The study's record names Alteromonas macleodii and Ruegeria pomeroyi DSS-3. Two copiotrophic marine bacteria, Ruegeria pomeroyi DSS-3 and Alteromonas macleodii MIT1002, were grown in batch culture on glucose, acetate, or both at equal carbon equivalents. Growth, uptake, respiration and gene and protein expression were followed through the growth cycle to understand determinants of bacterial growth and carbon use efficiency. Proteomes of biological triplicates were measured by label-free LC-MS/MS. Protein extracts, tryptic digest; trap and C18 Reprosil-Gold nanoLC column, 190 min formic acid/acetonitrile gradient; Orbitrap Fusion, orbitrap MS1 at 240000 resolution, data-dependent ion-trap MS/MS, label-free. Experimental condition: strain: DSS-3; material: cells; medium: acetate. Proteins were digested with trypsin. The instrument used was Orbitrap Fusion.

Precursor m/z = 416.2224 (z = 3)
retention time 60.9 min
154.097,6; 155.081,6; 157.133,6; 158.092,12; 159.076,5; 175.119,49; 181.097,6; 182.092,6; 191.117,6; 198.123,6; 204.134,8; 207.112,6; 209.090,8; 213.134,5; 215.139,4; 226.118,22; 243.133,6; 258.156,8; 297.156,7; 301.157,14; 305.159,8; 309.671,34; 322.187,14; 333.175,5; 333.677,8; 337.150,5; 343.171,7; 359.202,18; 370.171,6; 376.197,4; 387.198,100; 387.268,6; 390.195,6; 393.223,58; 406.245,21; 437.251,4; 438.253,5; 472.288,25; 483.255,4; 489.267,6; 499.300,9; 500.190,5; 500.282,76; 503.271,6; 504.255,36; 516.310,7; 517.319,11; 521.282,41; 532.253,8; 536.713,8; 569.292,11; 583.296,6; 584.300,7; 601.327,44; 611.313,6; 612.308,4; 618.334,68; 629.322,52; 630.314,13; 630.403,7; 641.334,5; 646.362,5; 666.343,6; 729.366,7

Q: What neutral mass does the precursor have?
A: It comes to 1245.645 Da, via (m/z − 1.00728) × 3.

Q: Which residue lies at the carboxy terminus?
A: Arginine [R].

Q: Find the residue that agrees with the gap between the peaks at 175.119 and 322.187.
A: Between the peaks lies a gap of 147.068, matching phenylalanine (F), for which the residue mass is 147.068.

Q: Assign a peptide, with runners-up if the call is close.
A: RTELEPQAFR
Confidence: 0.99
Lower-ranked matches: nothing close

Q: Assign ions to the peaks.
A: y1 175.119, y2 322.187, y3 393.223, y4 521.282, y5 618.334, y5^2 309.671, b2 258.156, b3 387.198, b4 500.282, b5 629.322, y1-NH3 158.092, y2-NH3 305.159, y3-NH3 376.197, y4-H2O 503.271, y4-NH3 504.255, y5-NH3^2 301.157, y6-H2O 729.366, b3-NH3 370.171, b4-NH3 483.255, b5-H2O 611.313, a3 359.202, a4 472.288, a5 601.327, int. PQ-CO 198.123, int. EL-CO 215.139, int. PQ 226.118, int. EL 243.133, int. PQA 297.156

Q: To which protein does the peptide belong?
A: Outer membrane protein, OmpH family (SPO1671, Q5LSU5, Ruegeria pomeroyi), residues 90 to 99.

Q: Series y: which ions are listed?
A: y1, y2, y3, y4 and y5.

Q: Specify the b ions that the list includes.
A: b2, b3, b4 and b5.

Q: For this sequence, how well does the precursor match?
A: The theoretical m/z is 416.2228, which gives an error of -1.0 ppm.